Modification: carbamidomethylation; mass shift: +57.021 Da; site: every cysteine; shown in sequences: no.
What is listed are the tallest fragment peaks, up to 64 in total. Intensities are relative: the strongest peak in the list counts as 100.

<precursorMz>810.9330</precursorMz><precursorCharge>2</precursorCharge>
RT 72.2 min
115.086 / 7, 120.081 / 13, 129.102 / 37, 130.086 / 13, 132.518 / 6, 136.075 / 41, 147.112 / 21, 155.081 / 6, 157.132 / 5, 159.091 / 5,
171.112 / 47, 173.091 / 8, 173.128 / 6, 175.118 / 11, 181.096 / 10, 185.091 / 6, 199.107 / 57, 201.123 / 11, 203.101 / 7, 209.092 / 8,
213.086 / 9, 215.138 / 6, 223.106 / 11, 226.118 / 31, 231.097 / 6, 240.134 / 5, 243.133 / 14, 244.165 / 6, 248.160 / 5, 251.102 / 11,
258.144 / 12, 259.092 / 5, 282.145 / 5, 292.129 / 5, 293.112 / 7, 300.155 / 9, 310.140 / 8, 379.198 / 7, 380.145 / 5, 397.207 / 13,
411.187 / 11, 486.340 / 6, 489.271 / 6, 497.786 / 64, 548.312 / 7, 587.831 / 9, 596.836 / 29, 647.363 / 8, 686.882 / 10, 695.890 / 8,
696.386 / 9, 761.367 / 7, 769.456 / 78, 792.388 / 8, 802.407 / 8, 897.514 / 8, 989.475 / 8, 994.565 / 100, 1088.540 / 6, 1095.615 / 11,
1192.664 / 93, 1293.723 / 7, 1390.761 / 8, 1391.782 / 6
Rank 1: ETPTPTPQPGEVLVR (99%)
Modified residues: none; Chemical formula: C71H117N19O24; Theoretical neutral mass: 1619.8519 Da; Precursor mass error: -0.3 ppm; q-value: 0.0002; Precursor neutral mass: 1619.851 Da; Residues the ladder does not order: E1-T2, P9-E11, V12-V14
Matched peaks: [(175.118, "y1"), (486.340, "y4"), (769.456, "y7"), (897.514, "y8"), (994.565, "y9"), (497.786, "y9++"), (1095.615, "y10"), (548.312, "y10++"), (1192.664, "y11"), (596.836, "y11++"), (1293.723, "y12"), (647.363, "y12++"), (1390.761, "y13"), (695.890, "y13++"), (231.097, "b2"), (489.271, "y9-NH3++"), (587.831, "y11-H2O++"), (686.882, "y13-H2O++"), (213.086, "b2-H2O"), (310.140, "b3-H2O"), (411.187, "b4-H2O"), (203.101, "a2"), (300.155, "a3"), (155.081, "int PG"), (171.112, "int TP-CO"), (181.096, "int TP-H2O"), (199.107, "int TP"), (226.118, "int PQ"), (397.207, "int TPTP"), (696.386, "y13++ isotope")]

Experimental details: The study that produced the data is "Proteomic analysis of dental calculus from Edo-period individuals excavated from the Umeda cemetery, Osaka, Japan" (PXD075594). Conditions of this sample: organism: Homo sapiens; material: dental calculus (archaeological). The digestion used trypsin. Measured on Q Exactive Plus (HCD).